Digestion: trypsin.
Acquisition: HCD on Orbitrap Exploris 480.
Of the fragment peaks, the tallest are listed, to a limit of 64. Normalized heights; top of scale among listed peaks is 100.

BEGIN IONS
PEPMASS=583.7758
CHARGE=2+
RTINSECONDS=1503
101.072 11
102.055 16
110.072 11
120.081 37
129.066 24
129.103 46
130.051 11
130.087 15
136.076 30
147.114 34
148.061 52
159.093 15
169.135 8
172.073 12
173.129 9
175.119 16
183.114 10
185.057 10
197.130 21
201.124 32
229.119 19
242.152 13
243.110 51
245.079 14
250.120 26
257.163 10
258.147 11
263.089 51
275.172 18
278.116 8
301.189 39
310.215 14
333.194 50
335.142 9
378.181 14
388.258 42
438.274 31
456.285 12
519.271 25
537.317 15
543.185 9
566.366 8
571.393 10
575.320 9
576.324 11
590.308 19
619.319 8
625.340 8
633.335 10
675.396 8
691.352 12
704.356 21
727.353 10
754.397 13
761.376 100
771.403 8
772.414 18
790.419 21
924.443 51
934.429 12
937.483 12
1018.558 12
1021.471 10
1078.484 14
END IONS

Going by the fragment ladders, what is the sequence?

Taking the precursor at m/z 583.7758 with its charge of 2+, we get a neutral mass of 1165.537 Da.

y ladder (C-terminus first), start = water + proton (19.018):
y1 147.114: +128.096 = K
y2 333.194: +186.080 = W
y3 519.271: +186.077 = W
y4 590.308: +71.037 = A
y5 704.356: +114.048 = N
y6 761.376: +57.020 = G
y7 924.443: +163.067 = Y
Mass difference, last y ion to MH+: 242.10 = a gap (could be N + Q, in either order)

In the b series, reading runs from the N-terminus and begins at a proton (1.007):
b 129.066: +128.059 = a gap (could be Q, or A + G, in either order)
b 243.110: +114.044 = N

Combined: (128.059 Da)NYGNAWWK. These steps give only the mass of each gap.

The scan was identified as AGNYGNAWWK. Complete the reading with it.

AG weighs 128.059, for the gap of 128.059.
Calculated mass 1165.530 Da; observed 1165.537 Da.

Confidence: 0.99
Explained peaks: y6 = 761.376 | y7 = 924.443 | b3 = 243.110 | y2 = 333.194 | y1-H2O = 129.103 | y1 = 147.114 | Y immonium = 136.076 | y3 = 519.271 | b2 = 129.066 | y5 = 704.356 | y4 = 590.308 | W immonium = 159.093 | y1-NH3 = 130.087 | y9-NH3 = 1078.484 | a2 = 101.072